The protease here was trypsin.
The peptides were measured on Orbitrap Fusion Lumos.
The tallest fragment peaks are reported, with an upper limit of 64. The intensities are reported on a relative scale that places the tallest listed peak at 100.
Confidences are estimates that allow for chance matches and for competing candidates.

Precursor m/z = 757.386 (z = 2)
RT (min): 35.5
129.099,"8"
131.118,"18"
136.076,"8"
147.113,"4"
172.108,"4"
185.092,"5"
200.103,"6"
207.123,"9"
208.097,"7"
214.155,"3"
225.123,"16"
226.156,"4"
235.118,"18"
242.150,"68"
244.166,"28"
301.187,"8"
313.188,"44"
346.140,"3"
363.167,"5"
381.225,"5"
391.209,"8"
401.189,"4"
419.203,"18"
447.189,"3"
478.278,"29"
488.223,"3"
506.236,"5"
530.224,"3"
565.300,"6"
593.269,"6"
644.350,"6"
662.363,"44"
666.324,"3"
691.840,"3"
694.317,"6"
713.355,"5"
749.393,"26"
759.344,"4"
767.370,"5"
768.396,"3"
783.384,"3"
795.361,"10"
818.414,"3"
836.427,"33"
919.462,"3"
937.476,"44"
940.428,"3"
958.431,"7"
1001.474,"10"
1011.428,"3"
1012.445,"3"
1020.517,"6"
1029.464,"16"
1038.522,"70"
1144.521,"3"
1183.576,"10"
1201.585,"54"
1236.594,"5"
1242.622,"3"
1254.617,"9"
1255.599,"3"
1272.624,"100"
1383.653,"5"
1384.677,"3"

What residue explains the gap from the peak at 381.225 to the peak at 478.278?
The gap amounts to 97.053; the matching residue is proline (P) at residue mass 97.053.

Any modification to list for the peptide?
None to report.

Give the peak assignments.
{"147.113": "y_1 +K", "244.166": "y_2 +P", "381.225": "y_3 +H", "478.278": "y_4 +P", "662.363": "y_6 +PS", "749.393": "y_7 +S", "836.427": "y_8 +S", "937.476": "y_9 +T", "1038.522": "y_10 +T", "1201.585": "y_11 +Y", "1272.624": "y_12 +A", "242.150": "b_2 +IQ", "313.188": "b_3 +A", "226.156": "y_2-H2O", "644.350": "y_6-H2O", "818.414": "y_8-H2O", "919.462": "y_9-H2O", "1020.517": "y_10-H2O", "1183.576": "y_11-H2O", "1254.617": "y_12-H2O", "1255.599": "y_12-NH3", "1383.653": "y_13-NH3", "691.840": "y_13-H2O^2+", "225.123": "b_2-NH3", "214.155": "a_2", "172.108": "int(QA-CO)", "185.092": "int(SP)", "200.103": "int(QA)", "207.123": "int(PH-CO)", "235.118": "int(PH)", "363.167": "int(QAY)", "419.203": "int(PSPH)", "136.076": "imm(Y)"}

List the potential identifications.
IQAYTTSSPSPHPK - 99%

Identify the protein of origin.
Presequence protease, mitochondrial (g.24764, A0A1B6G634, Cuerna arida), residues 534 to 547.

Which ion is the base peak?
The peak at m/z 1272.624 comes from y_12, that is, the last 12 residues (AYTTSSPSPHPK), charge 1+.

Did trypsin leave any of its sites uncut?
Missed cleavages: none.

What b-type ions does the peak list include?
b2 and b3.